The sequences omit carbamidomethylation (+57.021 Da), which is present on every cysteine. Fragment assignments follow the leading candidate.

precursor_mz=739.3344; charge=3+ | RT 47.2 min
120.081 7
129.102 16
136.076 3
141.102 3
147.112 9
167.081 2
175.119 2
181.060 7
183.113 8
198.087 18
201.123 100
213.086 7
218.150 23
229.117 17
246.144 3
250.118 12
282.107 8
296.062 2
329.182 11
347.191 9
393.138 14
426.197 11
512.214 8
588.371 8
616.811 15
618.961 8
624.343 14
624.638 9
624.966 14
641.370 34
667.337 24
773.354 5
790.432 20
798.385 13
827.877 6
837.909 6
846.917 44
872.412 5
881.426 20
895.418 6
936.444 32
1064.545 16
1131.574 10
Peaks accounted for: 120.081 imm. F, 129.102 y1-18, 147.112 y1, 201.123 a2, 213.086 internal PD, 218.150 y2, 229.117 b2, 296.062 internal QS[Phospho], 329.182 a3, 347.191 y3, 426.197 b4-98, 588.371 y5, 616.811 y11^2, 667.337 y12^2, 790.432 y7, 798.385 y14^2, 837.909 y15-18^2, 846.917 y15^2, 881.426 y16-98^2, 1131.574 y10
Shortlist:
* DLQS[Phospho]PDFTTGFHSDKIEAK, confident, 99%
Mass error: -0.9 ppm
Intensity explained: 61%
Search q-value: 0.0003
Observed mass: 2214.981 Da
Order not shown by the fragments: D1-L2, Q3-S4, D6-F7, G10-H12, S13-D14, K15-I16

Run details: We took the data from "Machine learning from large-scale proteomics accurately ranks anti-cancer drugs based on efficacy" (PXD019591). Organism of origin: Homo sapiens. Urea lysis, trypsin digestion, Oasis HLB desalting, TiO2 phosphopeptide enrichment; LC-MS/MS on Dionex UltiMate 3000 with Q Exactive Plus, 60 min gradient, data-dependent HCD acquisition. The sample: material: cancer cell line. Digestion protease: trypsin. Data acquired on Q Exactive Plus.